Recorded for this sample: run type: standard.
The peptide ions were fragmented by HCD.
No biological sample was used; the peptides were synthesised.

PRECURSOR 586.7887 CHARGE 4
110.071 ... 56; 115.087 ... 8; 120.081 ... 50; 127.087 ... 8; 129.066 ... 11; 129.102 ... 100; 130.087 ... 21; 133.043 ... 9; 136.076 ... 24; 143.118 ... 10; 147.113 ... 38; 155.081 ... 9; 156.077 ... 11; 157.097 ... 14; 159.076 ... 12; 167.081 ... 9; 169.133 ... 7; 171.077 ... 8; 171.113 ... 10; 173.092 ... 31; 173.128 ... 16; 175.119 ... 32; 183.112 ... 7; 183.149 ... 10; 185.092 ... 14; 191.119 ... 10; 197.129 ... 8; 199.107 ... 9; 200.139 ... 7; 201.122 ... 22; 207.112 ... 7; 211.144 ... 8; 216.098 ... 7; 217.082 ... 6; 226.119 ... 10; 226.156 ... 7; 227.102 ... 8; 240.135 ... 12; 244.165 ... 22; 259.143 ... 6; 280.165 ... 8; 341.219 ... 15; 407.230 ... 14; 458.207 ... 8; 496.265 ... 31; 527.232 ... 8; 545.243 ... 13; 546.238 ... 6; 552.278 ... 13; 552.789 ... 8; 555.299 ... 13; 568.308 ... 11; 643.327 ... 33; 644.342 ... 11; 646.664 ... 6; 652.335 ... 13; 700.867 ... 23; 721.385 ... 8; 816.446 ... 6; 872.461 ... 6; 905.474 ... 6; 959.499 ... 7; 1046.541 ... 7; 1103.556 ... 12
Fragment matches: 175.12 [y1+ +R], 496.27 [y4+ +PSH], 643.33 [y5+ +F], 872.46 [y7+ +TK], 959.50 [y8+ +S], 1046.54 [y9+ +S], 1103.56 [y10+ +G], 552.28 [y10++], 652.34 [y12++ +SL], 700.87 [y13++ +P], 199.11 [b2+ +PT], 458.21 [b4+ +VC(cam)], 545.24 [b5+ +S], 280.17 [b3-H2O+], 527.23 [b5-H2O+], 171.11 [a2+], 110.07 [imm H], 120.08 [imm F], 133.04 [imm C(cam)]
Call: PTVC(cam)SPSSQPSLGSSTKFPSHR [99%]
Modifications: carbamidomethylation on C4
Elemental formula: C99H158N30O34S
Cleavages seen: 12 of 21
Observed mass: 2343.126 Da